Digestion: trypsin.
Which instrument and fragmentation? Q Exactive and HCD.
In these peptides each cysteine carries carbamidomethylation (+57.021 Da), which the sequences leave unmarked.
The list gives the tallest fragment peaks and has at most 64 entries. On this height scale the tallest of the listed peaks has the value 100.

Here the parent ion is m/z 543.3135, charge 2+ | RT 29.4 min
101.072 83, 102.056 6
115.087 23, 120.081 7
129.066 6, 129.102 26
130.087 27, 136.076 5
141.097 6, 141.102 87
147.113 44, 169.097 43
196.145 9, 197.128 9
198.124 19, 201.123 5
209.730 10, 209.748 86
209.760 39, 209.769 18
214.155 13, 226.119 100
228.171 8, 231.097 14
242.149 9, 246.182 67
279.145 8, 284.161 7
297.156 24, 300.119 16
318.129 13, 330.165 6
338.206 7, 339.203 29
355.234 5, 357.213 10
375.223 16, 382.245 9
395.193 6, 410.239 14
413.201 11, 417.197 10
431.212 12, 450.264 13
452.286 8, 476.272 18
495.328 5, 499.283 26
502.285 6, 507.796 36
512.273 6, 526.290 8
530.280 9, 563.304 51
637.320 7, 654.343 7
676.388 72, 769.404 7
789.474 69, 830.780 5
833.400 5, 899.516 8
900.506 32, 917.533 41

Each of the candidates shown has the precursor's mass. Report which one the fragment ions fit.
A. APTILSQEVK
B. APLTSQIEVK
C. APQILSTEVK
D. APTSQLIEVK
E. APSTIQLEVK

C, APQILSTEVK. Matching the b and y ions to the spectrum gives 6 for A, 6 for B, 12 for C, 6 for D and 6 for E.

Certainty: confident, 99%
Assigned peaks: immonium Q 101.07; immonium E 102.06; y_1-H2O 129.10; y_1-NH3 130.09; a_2 141.10; y_1 147.11; b_2 169.10; internal-PQ-CO 198.12; internal-LS 201.12; internal-QI-CO 214.16; internal-PQ 226.12; y_2-H2O 228.17; internal-TE 231.10; internal-QI 242.15; y_2 246.18; b_3-H2O 279.15; b_3 297.16; internal-STE-H2O 300.12; internal-STE 318.13; internal-TEV 330.17; internal-PQI 339.20; internal-QIL 355.23; y_3-H2O 357.21; y_3 375.22; a_4 382.25; b_4 410.24; internal-STEV 417.20; internal-LSTE 431.21; y_8-H2O++ 450.26; internal-PQIL 452.29; y_4 476.27; y_9-NH3++ 499.28; y_9++ 507.80; y_5 563.30; y_6 676.39; y_7 789.47; y_8-H2O 899.52; y_8-NH3 900.51; y_8 917.53